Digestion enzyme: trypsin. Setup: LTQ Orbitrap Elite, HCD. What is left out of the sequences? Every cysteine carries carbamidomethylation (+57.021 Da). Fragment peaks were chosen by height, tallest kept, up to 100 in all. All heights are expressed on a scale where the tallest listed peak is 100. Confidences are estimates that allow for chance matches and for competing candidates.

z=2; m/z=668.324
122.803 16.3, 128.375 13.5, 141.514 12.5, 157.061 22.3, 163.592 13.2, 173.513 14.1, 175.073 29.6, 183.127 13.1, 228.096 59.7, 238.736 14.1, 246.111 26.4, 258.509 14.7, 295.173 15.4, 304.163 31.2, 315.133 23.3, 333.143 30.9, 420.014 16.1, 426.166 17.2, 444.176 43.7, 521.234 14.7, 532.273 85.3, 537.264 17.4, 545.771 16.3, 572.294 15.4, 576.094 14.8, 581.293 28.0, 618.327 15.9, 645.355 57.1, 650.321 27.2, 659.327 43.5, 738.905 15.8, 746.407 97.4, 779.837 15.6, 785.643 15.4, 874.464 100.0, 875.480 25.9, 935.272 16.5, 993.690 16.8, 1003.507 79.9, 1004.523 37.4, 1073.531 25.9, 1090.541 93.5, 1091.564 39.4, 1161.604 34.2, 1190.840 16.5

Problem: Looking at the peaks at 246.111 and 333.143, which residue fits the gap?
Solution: The step is 87.032; serine (S) has residue mass 87.032 and matches it.

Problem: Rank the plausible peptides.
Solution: SSASEQTLK(succ)ER, 0.90

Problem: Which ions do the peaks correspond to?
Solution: b2-H2O at 157.061 | b2 at 175.073 | b3-H2O at 228.096 | b3 at 246.111 | y2 at 304.163 | b4-H2O at 315.133 | b4 at 333.143 | b5-H2O at 444.176 | y3 at 532.273 | y8-NH3++ at 537.264 | y8++ at 545.771 | y9-H2O++ at 572.294 | y9++ at 581.293 | y4 at 645.355 | precursor-H2O++ at 659.327 | y5 at 746.407 | y6 at 874.464 | y7 at 1003.507 | y8 at 1090.541

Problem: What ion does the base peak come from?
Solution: Assignment for m/z 874.464: y6, i.e. the last 6 residues (QTLKER), charge 1+.

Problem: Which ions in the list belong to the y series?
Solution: y2, y3, y4, y5, y6, y7, y8 and y9.